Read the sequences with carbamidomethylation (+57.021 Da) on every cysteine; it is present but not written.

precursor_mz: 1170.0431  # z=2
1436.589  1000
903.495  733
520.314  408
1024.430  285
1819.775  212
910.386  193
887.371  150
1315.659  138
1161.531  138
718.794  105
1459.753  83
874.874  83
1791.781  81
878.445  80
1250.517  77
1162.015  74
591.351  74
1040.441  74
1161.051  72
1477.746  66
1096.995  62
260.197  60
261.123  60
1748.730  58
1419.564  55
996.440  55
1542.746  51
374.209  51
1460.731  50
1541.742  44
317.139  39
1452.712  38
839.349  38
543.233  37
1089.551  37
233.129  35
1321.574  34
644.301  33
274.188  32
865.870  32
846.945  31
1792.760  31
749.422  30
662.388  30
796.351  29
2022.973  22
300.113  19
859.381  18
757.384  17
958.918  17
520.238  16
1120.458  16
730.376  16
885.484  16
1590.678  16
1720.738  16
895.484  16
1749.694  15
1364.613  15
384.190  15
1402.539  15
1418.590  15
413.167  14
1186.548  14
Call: CRPESQEHPEADPGSAAPYLK [99%]
Formula: C99H151N29O35S; Theoretical neutral mass: 2338.0648 Da; Error: +2.9 ppm; Explained intensity: 88%; Source protein: Signal transducer and activator of transcription 3 (STAT3, P40763); Location: 687-707; Precursor neutral mass: 2338.072 Da; Residues the ladder does not order: C1-R2, P3-E4, S5-E7, P9-E10, P13-G14
Fragment assignments: 260.197 (y(2)), 520.314 (y(4)), 591.351 (y(5)), 662.388 (y(6)), 749.422 (y(7)), 903.495 (y(9)), 1089.551 (y(11)), 1315.659 (y(13)), 1452.712 (y(14)), 2022.973 (y(19)), 317.139 (b(2)), 543.233 (b(4)), 887.371 (b(7)), 1024.430 (b(8)), 1250.517 (b(10)), 1321.574 (b(11)), 1436.589 (b(12)), 718.794 (b(12)(2+)), 1590.678 (b(14)), 839.349 (b(15)(2+)), 1748.730 (b(16)), 874.874 (b(16)(2+)), 1819.775 (b(17)), 910.386 (b(17)(2+)), 958.918 (b(18)(2+)), 1040.441 (b(19)(2+)), 1096.995 (b(20)(2+)), 885.484 (y(9)-18), 300.113 (b(2)-17), 1418.590 (b(12)-18), 1419.564 (b(12)-17), 865.870 (b(16)-18(2+)), 859.381 (a(7)), 996.440 (a(8)), 1720.738 (a(16)), 1791.781 (a(17)), 1161.051 (p-18(2+)), 1161.531 (p-17(2+)), 233.129 (int. PY-28), 261.123 (int. PY), 374.209 (int. PYL), 384.190 (int. PGSAA), 413.167 (int. PEAD), 1162.015 (p-17(2+) 13C), 1792.760 (a(17) 13C)

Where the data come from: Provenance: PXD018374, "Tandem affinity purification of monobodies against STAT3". This one is from Homo sapiens. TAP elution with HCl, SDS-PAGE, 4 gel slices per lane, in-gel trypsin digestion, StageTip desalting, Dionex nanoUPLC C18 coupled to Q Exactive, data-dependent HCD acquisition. The instrument used was Q Exactive.